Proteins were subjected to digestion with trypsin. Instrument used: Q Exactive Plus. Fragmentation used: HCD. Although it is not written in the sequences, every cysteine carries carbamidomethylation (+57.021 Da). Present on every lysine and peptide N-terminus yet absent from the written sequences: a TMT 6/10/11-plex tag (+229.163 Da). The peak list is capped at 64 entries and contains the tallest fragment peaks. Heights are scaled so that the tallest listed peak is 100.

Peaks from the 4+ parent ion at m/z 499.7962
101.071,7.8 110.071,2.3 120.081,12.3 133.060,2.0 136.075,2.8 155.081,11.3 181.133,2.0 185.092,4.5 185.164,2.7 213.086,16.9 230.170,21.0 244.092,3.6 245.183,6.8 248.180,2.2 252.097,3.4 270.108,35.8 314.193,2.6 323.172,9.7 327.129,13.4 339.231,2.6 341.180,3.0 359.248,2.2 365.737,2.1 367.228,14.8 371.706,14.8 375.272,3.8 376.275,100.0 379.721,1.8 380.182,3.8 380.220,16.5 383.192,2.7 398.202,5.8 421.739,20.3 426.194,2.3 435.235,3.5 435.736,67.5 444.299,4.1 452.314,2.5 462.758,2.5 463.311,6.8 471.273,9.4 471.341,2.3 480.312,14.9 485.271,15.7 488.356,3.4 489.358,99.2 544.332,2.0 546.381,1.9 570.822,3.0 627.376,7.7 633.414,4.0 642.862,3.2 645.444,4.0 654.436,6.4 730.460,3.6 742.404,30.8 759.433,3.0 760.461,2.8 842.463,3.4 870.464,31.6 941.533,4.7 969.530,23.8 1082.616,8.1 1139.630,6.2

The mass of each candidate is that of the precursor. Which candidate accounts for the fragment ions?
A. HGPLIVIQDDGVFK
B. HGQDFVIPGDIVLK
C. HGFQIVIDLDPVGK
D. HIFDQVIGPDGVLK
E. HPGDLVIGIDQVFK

Result: D, HIFDQVIGPDGVLK. Count of matched b and y ions: 3 for A, 4 for B, 3 for C, 16 for D and 2 for E.

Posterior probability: 99%
Labelled peaks: 376.275 y(1) | 489.358 y(2) | 435.736 b(5)(2+) | 270.108 int GPD | 870.464 b(5) | 742.404 b(4) | 969.530 b(6) | 230.170 whole tag | 213.086 int PD | 485.271 b(6)(2+) | 480.312 b(2) | 371.706 b(4)(2+) | 367.228 b(1) | 327.129 int GPDG | 120.081 Imm-F | 155.081 int GP | 1082.616 b(7) | 101.071 Imm-Q | 627.376 b(3) | 245.183 y(2)(2+) | 1139.630 b(8) | 941.533 a(6) | 185.092 int PD-CO | 645.444 y(4) | 244.092 int DQ | 383.192 int IGPD | 339.231 a(1) | 314.193 b(3)(2+) | 452.314 a(2) | 110.071 Imm-H | 359.248 y(1)-NH3